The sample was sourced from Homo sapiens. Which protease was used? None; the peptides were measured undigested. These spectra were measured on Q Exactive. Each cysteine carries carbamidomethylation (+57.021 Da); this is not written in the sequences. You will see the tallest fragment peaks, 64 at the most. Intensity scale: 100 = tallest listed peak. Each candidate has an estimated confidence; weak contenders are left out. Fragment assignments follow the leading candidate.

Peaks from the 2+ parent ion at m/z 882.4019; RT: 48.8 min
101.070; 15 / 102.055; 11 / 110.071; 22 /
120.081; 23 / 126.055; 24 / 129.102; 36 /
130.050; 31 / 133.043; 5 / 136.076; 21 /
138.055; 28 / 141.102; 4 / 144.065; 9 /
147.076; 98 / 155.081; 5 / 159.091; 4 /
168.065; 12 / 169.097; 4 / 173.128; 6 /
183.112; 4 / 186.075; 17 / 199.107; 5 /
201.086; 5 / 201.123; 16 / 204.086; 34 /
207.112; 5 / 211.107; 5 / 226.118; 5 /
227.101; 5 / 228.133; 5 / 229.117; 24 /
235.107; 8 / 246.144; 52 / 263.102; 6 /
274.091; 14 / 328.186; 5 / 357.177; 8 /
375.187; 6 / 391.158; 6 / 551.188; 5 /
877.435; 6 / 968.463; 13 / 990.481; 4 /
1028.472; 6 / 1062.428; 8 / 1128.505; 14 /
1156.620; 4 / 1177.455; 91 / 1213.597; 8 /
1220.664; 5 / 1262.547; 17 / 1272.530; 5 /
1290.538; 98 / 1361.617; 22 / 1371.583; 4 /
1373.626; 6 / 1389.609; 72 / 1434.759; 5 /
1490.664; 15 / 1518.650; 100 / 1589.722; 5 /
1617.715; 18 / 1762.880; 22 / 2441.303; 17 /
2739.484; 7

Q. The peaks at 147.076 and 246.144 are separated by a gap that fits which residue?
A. A gap of 99.068 fits valine (V), residue mass 99.068.

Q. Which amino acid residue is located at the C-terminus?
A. Glutamine, Q.

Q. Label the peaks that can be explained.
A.
y1 147.076
y2 246.144
y3 375.187
y10 1213.597
y11 1373.626
b2 263.102
b3 391.158
b4 551.188
b8 1062.428
b9 1177.455
b10 1290.538
b11 1389.609
b12 1518.650
b13 1617.715
y1-NH3 130.050
y2-H2O 228.133
y2-NH3 229.117
y3-H2O 357.177
b10-H2O 1272.530
a2 235.107
a10 1262.547
a11 1361.617
a12 1490.664
a13 1589.722
internal DIV 328.186
Imm-Q 101.070
Imm-E 102.055
Imm-F 120.081
Imm-C(cam) 133.043

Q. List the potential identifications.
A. DFQCPREEDIVEVQ (secure, 99%)

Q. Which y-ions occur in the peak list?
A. y1, y2, y3, y10 and y11.

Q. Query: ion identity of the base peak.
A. Peak at m/z 1518.650, assigned b12: the first 12 residues (DFQCPREEDIVE), charge 1+.

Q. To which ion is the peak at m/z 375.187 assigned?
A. The ion y3 accounts for m/z 375.187: the last 3 residues (EVQ), charge 1+.

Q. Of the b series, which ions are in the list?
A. b2, b3, b4, b8, b9, b10, b11, b12 and b13.